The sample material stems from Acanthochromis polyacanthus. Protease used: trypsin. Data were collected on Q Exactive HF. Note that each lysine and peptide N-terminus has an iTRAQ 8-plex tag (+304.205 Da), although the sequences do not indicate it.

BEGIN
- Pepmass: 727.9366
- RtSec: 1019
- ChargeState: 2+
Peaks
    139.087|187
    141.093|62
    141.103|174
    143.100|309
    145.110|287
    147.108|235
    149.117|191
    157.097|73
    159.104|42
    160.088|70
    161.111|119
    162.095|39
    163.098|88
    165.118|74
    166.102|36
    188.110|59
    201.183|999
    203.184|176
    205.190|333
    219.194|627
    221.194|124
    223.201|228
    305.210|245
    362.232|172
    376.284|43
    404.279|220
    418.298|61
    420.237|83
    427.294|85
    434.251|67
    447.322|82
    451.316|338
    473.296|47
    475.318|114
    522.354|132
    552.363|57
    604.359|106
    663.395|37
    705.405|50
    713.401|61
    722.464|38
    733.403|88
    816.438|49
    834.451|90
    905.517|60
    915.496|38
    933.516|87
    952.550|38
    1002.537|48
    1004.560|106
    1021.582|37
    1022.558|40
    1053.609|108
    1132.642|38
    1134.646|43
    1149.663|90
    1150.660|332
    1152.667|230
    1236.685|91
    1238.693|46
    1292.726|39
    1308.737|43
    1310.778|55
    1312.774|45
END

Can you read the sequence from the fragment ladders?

From precursor m/z 727.9366 and charge 2+, the neutral mass comes to 1453.859 Da.

From a start of water plus a proton (19.018), the y ions read from the C-terminal end:
y1 451.316: +432.298 = K(+304.21)
y2 522.354: +71.038 = A
y4 722.464: +200.110 = a gap (could be L/I + S, or T + V, in either order)
From: last y ion; to: whole peptide (MH+); difference: 732.40 = a stretch that the mass alone does not identify

b fragments, read from the N-terminus, starting with one proton (1.007):
b1 362.232: +361.225 = G with the terminal +304.21
b2 475.318: +113.086 = L/I
b3 604.359: +129.041 = E
b4 733.403: +129.044 = E
b5 834.451: +101.048 = T
b6 933.516: +99.065 = V
b7 1004.560: +71.044 = A
Mass difference, last b ion to MH+ minus H2O: 432.30 = K(+304.21)

matched_peptide = GLEETVAK; calculated_mass = 1453.860 Da. The ladders do not distinguish L from I.

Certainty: 0.99
What each peak is: tag ion at 305.210; b1 at 362.232; a2 at 447.322; y1 at 451.316; b2 at 475.318; y2 at 522.354; b3 at 604.359; a4 at 705.405; y4 at 722.464; b4 at 733.403; b5-18 at 816.438; b5 at 834.451; a6 at 905.517; b6-18 at 915.496; b6 at 933.516; b7 at 1004.560